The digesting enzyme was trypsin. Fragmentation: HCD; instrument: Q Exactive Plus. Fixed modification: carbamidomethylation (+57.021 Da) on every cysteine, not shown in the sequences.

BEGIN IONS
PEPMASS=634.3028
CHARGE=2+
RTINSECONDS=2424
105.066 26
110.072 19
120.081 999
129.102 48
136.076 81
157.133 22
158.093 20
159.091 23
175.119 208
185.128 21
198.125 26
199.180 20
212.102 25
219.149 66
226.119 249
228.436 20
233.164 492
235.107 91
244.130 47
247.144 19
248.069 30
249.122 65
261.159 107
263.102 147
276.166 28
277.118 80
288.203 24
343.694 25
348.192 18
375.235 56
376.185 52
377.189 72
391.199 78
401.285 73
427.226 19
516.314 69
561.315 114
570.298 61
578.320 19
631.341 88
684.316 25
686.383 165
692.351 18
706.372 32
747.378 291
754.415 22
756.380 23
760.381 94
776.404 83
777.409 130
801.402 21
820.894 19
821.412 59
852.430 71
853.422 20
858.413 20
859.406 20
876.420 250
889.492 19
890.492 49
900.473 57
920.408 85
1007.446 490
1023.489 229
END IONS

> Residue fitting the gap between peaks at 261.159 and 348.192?
Measured gap 87.033 versus residue mass 87.032: a match to serine (S).

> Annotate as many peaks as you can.
175.119: y1, 288.203: y2, 401.285: y3, 516.314: y4, 631.341: y5, 760.381: y6, 920.408: y7, 1007.446: y8, 261.159: b2, 348.192: b3, 158.093: y1-17, 233.164: a2, 248.069: internal-SC, 120.081: immonium F

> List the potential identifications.
FLSCEDDLLR [firm]

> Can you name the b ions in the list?
b2 and b3.

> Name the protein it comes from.
Protein translocase subunit SecA (secA, B8H392), residues 599 to 608.